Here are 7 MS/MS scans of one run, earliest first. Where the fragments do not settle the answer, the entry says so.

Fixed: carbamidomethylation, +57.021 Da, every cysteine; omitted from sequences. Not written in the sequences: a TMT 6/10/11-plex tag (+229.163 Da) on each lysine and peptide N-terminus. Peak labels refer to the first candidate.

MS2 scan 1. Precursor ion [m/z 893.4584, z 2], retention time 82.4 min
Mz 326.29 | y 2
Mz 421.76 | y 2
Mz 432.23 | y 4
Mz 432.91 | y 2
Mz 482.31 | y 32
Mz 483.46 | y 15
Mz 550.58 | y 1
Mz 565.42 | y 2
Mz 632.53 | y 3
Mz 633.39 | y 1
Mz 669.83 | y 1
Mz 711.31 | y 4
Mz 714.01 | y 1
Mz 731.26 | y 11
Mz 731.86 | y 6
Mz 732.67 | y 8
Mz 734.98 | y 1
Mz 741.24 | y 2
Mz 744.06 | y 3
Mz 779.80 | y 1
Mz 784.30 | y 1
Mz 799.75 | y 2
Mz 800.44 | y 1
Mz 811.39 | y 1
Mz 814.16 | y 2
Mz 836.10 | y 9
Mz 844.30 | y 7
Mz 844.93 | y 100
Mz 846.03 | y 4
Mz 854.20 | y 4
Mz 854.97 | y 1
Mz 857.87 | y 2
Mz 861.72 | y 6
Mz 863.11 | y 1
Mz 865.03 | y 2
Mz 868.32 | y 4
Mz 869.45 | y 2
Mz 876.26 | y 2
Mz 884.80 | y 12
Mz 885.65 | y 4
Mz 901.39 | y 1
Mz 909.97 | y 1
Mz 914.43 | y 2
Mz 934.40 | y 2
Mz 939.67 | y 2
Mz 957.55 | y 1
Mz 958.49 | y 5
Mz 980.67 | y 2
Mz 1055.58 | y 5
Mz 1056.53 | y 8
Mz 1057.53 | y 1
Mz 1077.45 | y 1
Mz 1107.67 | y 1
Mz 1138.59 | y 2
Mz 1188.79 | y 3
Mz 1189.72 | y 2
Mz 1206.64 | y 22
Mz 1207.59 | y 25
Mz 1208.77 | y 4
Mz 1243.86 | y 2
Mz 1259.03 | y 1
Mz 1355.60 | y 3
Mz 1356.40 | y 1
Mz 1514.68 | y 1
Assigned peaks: 482.31 = y4; 958.49 = y8; 1055.58 = y9 +P; 432.23 = b2 +SD; 632.53 = b4 +SL; 731.26 = b5 +V; 565.42 = y5-H3PO4; 957.55 = y9-H3PO4; 1056.53 = y10-H3PO4; 1206.64 = b10-H3PO4; 844.93 = prec-H3PO4++; 884.80 = prec-H2O++; 633.39 = b4 iso1; 1057.53 = y10-H3PO4 iso1
Proposed peptides:
- SDSLVPGTHT(+79.97)PPIR | high
Modified residues: phosphorylation on T10
Calculated monoisotopic mass: 1784.9025 Da
Share of listed intensity explained: 56%
Taxon: Mus musculus

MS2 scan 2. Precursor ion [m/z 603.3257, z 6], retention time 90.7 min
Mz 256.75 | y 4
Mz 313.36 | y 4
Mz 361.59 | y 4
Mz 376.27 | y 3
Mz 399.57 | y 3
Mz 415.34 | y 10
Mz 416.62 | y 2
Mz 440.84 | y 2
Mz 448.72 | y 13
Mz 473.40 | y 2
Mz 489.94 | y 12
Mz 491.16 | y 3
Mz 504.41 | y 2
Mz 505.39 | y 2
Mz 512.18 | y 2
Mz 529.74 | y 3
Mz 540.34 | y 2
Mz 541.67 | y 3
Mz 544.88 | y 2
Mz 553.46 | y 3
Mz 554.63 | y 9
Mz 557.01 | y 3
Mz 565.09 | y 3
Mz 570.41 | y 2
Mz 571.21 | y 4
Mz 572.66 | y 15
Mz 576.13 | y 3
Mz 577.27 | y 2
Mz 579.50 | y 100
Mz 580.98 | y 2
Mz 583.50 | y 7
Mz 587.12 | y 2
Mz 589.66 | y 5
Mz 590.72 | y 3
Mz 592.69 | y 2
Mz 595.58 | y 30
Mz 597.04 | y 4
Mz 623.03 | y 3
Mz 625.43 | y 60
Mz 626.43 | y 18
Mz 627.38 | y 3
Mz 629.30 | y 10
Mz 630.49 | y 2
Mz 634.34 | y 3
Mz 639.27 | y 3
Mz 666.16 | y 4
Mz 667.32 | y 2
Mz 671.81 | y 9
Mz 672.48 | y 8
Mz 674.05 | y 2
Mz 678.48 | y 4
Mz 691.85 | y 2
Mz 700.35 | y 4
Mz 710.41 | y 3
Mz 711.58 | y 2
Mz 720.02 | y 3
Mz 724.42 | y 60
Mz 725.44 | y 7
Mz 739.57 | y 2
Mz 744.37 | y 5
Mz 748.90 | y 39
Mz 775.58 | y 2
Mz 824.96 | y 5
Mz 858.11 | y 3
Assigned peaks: 376.27 = y1 +K; 672.48 = y8++; 629.30 = y15+++; 671.81 = y16+++ +Q; 415.34 = b3 +GGA; 625.43 = b5 +PL; 626.43 = b5 iso1
Proposed peptides:
- GGAPLPPS(+79.97)GSKDQAVGAGGEFGGHDKPK | low
- GGAPLPPSGS(+79.97)KDQAVGAGGEFGGHDKPK | low
Too few site-determining ions to place the modification firmly.
Taxon: Mus musculus

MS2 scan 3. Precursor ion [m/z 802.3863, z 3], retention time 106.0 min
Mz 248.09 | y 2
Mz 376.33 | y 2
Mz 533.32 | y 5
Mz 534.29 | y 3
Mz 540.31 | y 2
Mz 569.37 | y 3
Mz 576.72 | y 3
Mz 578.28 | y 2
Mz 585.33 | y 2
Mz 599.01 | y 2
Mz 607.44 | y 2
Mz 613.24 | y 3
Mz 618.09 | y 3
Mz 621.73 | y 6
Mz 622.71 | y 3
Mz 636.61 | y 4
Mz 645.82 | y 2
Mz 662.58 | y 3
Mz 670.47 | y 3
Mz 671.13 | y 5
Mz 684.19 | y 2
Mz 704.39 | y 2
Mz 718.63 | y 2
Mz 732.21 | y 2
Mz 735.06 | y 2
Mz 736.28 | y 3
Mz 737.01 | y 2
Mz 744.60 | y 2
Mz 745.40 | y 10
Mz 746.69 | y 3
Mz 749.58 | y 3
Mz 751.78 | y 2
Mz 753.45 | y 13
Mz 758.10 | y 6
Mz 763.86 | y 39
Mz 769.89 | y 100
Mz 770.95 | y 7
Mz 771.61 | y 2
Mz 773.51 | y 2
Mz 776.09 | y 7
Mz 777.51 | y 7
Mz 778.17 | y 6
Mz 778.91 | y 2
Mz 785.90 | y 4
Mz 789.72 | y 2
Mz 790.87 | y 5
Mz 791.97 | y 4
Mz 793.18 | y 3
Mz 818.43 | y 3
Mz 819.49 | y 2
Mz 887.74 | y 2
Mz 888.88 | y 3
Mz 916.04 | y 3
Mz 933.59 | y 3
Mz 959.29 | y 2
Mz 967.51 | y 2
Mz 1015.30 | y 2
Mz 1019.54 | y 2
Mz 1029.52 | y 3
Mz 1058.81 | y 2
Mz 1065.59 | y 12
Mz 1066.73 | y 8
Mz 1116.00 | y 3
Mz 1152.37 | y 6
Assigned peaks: 1065.59 = y9; 576.72 = y10++ +S; 745.40 = y13++ +LSH; 1029.52 = b7; 933.59 = b15++; 1116.00 = b18++ +HVE; 613.24 = b3-H2O; 818.43 = b6-H3PO4; 769.89 = prec-H3PO4+++; 819.49 = b6-H3PO4 iso1; 1066.73 = y9 iso1
Proposed peptides:
- S(+79.97)FSLGDLSHSPQTAQHVER | medium
- SFS(+79.97)LGDLSHSPQTAQHVER | very low
Too few site-determining ions to place the modification firmly.
Taxon: Mus musculus

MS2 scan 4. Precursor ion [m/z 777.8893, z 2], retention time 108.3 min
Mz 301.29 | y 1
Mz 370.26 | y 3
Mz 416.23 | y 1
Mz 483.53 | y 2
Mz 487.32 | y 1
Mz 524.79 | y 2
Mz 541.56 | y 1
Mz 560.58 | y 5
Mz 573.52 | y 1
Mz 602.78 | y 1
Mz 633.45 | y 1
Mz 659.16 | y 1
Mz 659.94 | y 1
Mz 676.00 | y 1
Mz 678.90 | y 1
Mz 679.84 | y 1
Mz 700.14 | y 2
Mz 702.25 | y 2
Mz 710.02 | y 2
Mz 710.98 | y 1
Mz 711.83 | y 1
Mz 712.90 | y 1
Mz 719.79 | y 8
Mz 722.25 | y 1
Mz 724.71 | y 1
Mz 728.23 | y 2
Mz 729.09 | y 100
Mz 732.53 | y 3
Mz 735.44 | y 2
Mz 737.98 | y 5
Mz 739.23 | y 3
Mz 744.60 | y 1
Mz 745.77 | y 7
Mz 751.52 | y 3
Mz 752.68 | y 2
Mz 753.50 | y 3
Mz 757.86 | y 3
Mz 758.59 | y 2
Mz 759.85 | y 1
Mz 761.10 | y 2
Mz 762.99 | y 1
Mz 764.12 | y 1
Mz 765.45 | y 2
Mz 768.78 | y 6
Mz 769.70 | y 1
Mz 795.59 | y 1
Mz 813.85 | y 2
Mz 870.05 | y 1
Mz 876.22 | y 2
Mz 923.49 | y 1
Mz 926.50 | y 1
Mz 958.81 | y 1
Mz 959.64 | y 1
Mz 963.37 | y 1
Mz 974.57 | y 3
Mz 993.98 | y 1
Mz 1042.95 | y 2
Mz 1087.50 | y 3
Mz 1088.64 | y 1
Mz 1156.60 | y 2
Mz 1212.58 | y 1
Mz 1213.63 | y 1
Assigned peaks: 732.53 = y8; 974.57 = y10 +LE; 1087.50 = y11 +L; 370.26 = b2-H3PO4; 729.09 = prec-H3PO4++; 1088.64 = y11 iso1
Proposed peptides:
- AS(+79.97)LLESSAAGSPR | high
Modified residues: phosphorylation on S2
Calculated monoisotopic mass: 1553.7653 Da
Share of listed intensity explained: 51%
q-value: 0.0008
Taxon: Mus musculus

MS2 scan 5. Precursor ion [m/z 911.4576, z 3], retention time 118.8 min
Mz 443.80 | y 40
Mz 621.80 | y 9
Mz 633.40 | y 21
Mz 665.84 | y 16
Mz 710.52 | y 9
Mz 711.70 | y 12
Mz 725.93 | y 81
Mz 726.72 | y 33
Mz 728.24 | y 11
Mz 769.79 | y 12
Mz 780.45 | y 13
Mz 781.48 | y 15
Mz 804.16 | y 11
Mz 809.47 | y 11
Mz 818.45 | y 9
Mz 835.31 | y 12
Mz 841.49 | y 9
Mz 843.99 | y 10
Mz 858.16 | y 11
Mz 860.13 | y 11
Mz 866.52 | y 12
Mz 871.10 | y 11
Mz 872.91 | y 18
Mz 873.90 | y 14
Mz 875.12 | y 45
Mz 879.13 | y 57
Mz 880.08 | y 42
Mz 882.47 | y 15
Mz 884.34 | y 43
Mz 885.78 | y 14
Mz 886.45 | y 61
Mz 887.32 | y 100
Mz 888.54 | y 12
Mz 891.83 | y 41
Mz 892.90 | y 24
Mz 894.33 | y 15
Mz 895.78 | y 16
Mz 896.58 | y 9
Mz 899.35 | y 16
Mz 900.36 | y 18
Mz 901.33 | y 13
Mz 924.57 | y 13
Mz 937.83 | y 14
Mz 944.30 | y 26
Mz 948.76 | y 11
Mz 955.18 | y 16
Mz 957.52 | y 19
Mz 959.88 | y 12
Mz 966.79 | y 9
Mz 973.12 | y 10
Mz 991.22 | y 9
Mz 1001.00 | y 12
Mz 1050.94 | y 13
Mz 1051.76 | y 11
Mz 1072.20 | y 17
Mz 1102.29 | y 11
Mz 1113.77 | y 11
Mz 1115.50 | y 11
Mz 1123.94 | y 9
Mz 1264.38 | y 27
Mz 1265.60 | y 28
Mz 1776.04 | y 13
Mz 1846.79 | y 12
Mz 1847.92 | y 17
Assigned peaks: 633.40 = y4; 886.45 = y7 +PGV; 443.80 = y7++; 957.52 = y8 +A; 725.93 = y13++; 818.45 = b7; 1846.79 = b17; 1001.00 = b19++ +PG; 900.36 = b8-NH3; 1265.60 = b11-NH3; 875.12 = b17-H3PO4++; 899.35 = b8-H2O or y16-H2O++; 879.13 = prec-H3PO4+++; 901.33 = b8-NH3 iso1
Proposed peptides:
- SQGGGDSVS(+79.97)PTPPEGLAPGVEAGK | low
- SQGGGDSVSPT(+79.97)PPEGLAPGVEAGK | very low
Too few site-determining ions to place the modification firmly.

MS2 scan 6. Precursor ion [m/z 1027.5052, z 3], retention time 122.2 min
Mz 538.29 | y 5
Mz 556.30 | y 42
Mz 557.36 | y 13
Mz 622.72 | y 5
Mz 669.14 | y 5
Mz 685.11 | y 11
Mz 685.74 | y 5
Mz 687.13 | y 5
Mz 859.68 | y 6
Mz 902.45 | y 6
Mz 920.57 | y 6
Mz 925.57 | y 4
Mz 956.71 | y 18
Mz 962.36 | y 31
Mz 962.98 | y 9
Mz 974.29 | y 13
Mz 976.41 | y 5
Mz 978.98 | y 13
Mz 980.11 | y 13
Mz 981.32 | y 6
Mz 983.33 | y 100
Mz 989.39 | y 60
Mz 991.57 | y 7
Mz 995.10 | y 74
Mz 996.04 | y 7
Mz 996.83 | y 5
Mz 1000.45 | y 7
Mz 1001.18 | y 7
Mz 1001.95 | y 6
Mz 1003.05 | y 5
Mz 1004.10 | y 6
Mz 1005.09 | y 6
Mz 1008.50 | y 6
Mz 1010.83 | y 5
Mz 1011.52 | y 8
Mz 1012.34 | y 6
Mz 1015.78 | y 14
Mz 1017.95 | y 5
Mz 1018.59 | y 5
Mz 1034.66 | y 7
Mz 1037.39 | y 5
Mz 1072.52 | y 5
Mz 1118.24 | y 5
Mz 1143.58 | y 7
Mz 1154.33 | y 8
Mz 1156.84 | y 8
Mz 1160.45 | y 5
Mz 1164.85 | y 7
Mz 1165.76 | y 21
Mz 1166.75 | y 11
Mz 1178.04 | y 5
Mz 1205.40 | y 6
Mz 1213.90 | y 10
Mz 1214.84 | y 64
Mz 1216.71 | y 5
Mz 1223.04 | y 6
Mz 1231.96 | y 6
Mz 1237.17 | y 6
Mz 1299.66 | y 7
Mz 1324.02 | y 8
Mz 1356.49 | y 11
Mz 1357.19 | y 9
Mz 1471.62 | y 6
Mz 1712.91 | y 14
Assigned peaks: no ion series assigned
Proposed peptides: no peptide assigned

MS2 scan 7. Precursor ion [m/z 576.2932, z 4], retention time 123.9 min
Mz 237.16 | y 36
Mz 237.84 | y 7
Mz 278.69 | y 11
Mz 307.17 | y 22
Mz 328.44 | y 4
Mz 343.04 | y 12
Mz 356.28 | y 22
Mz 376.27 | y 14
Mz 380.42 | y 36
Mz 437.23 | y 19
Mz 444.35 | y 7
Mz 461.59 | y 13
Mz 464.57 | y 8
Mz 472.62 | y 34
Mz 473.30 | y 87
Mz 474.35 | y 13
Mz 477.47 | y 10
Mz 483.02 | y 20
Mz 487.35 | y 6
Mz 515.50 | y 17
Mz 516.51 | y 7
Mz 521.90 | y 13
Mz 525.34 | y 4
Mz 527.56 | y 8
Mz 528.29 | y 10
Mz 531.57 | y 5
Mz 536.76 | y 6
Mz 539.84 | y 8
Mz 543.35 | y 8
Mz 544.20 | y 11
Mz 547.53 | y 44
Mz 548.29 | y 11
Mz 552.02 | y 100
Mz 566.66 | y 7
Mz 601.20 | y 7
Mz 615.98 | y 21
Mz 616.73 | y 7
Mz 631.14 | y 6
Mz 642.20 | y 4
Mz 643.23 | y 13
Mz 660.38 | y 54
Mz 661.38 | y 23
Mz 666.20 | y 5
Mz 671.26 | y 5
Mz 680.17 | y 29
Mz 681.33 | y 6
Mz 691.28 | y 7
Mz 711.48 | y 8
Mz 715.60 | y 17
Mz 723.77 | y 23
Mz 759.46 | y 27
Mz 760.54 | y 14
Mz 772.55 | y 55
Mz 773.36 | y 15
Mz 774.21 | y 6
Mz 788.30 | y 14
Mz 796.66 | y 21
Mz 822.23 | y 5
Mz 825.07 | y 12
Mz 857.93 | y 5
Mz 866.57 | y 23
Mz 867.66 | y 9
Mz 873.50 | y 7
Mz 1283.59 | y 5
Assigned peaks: 376.27 = y1 +K; 473.30 = y2 +P; 237.16 = y2++; 711.48 = y4 +GT(+79.97); 356.28 = y4++; 615.98 = y8++; 680.17 = y9++ +Q; 715.60 = y10++ +A; 772.55 = y11++ +N; 660.38 = b4; 759.46 = b5 +V; 380.42 = b5++; 873.50 = b6 +N; 437.23 = b6++; 536.76 = b8++ +AQ; 796.66 = b12++; 825.07 = b13++ +G; 278.69 = y3-H3PO4++; 307.17 = y4-H3PO4++; 1283.59 = b10-H3PO4; 866.57 = b14-H3PO4++; 528.29 = b8-H2O++ or b8-NH3++; 552.02 = prec-H3PO4++++; 474.35 = y2 iso1; 661.38 = b4 iso1; 760.54 = b5 iso1
Proposed peptides:
- SETLVNAQQT(+79.97)PLGT(+79.97)PK | high
Modified residues: phosphorylation on T10 and phosphorylation on T14
Calculated monoisotopic mass: 2301.1424 Da
Share of listed intensity explained: 63%
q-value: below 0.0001
Taxon: Mus musculus

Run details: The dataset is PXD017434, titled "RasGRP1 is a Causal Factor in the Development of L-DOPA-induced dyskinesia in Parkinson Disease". The sample under study is from Mus musculus. Sample conditions: material: striatum; treatment: L-DOPA; extract: phosphopeptide enrichment (Fe-NTA). The enzyme used for digestion was trypsin. The instrument in this experiment was Orbitrap Fusion; ions were fragmented by CID. The fragment scans are low resolution (about ±0.5 m/z).